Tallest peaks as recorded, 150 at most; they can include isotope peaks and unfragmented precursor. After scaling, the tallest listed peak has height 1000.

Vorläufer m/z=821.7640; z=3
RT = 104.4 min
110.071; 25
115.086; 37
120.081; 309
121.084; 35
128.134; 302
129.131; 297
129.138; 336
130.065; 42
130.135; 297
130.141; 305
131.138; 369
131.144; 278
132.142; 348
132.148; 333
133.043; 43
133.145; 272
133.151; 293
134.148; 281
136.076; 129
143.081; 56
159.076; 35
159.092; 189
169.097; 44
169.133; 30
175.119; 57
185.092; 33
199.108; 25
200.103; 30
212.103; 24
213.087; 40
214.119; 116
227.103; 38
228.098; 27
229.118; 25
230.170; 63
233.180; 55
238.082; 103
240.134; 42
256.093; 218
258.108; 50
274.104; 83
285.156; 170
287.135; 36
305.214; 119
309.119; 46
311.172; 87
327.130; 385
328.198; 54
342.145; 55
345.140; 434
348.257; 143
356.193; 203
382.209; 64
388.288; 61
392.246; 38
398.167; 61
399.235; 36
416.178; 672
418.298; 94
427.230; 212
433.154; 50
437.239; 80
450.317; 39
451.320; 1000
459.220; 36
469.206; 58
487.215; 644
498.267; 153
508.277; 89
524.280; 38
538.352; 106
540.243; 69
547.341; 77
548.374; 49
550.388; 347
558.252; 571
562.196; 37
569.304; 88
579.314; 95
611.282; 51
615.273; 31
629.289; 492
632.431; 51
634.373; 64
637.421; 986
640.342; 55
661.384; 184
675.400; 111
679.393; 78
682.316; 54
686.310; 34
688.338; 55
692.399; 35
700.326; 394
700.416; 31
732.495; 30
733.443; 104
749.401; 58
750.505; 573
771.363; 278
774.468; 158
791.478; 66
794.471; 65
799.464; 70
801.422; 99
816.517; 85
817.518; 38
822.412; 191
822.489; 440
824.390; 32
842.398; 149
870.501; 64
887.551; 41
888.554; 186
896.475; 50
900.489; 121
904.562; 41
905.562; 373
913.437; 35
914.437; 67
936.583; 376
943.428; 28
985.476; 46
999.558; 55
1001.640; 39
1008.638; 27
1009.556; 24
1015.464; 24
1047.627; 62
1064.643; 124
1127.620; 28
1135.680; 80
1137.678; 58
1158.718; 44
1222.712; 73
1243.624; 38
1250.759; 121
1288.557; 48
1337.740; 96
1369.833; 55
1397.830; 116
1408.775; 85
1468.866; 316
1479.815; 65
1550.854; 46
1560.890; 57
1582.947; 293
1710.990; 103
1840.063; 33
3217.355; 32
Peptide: (ac)-GSSAAAAAAAAAAAADSAQWLSVK(tmtpro) - confident
Modifications: acetylation on the N-terminus and a TMTpro tag on K24 | Formula: C100[13C]7H172N28[15N]2O36 | Calculated mass: 2462.2726 Da | Error: -1.0 ppm | Explained intensity: 63% | Observed mass: 2462.270 Da | Order not fixed by the main ion series: G1-S3
Annotation: 451.320 [y1], 550.388 [y2], 637.421 [y3], 750.505 [y4], 936.583 [y5], 1064.643 [y6], 1135.680 [y7], 1222.712 [y8], 1337.740 [y9], 1408.775 [y10], 1479.815 [y11], 1550.854 [y12], 274.104 [b3], 345.140 [b4], 416.178 [b5], 487.215 [b6], 558.252 [b7], 629.289 [b8], 700.326 [b9], 771.363 [b10], 842.398 [b11], 913.437 [b12], 732.495 [y4-H2O], 256.093 [b3-H2O], 327.130 [b4-H2O], 398.167 [b5-H2O], 469.206 [b6-H2O], 540.243 [b7-H2O], 611.282 [b8-H2O], 682.316 [b9-H2O], 824.390 [b11-H2O], 159.076 [a2], 459.220 [a6], 115.086 [int AA-CO], 143.081 [int AA], 200.103 [int AQ], 214.119 [int AAA], 258.108 [int AAD], 285.156 [int AAAA], 287.135 [int SAQ], 159.092 [immonium W], 305.214 [cleaved tag], 128.134 [reporter], 129.131 [reporter], 129.138 [reporter], 130.135 [reporter], 130.141 [reporter], 131.138 [reporter], 131.144 [reporter], 132.142 [reporter], 132.148 [reporter], 133.145 [reporter], 133.151 [reporter], 134.148 [reporter]

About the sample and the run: The material is from Rattus norvegicus. Conditions of this sample: material: hippocampus; time: aged (70 weeks old at start); tmt mix: ethanol gavage and water gavage rats; fraction: 3. The digest was prepared with trypsin. Analysis was carried out on Q Exactive HF.